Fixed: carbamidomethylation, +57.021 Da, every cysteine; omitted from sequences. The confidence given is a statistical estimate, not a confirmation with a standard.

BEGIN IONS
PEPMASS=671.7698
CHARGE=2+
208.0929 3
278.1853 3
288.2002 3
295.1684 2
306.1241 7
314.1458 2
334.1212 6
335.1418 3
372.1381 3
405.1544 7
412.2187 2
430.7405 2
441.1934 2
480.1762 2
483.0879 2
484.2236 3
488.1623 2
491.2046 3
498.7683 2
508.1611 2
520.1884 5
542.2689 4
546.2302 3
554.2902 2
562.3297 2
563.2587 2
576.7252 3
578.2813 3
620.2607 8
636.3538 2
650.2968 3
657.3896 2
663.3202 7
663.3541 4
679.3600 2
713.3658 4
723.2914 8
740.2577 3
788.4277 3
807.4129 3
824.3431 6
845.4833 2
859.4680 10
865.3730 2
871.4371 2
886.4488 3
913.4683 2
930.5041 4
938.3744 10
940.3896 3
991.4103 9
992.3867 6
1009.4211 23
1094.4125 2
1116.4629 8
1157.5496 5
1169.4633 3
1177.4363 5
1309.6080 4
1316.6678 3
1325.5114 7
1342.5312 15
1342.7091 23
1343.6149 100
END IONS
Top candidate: (+26)-FCANTCVECR
Assignment confidence: 0.85
Precursor error: -1.0 ppm
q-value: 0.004
Protein match: Four and a half LIM domains protein 1 (FHL1, Q13642)
Location: 35-44
Measured neutral mass: 1341.525 Da
Ions assigned:
1009.4211	y8
1342.5312	p
938.3744	y7
991.4103	y8-H2O
620.2607	b5
723.2914	y5
306.1241	a2
405.1544	b3
824.3431	y6
334.1212	b2
992.3867	y8-NH3
546.2302	y4-NH3
1169.4633	y9
576.7252	y9-NH3²⁺
563.2587	y4

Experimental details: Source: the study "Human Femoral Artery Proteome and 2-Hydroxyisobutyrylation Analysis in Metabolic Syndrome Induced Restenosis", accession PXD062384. Sample organism: Homo sapiens. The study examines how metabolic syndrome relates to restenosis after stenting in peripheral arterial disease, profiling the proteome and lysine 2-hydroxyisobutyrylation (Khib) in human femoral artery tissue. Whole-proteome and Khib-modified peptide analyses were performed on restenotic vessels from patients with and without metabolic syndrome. Peptides were produced with trypsin as the protease. For these measurements the instrument was timsTOF Pro. Fragments with a clear isotope pattern were recalculated as singly charged ions.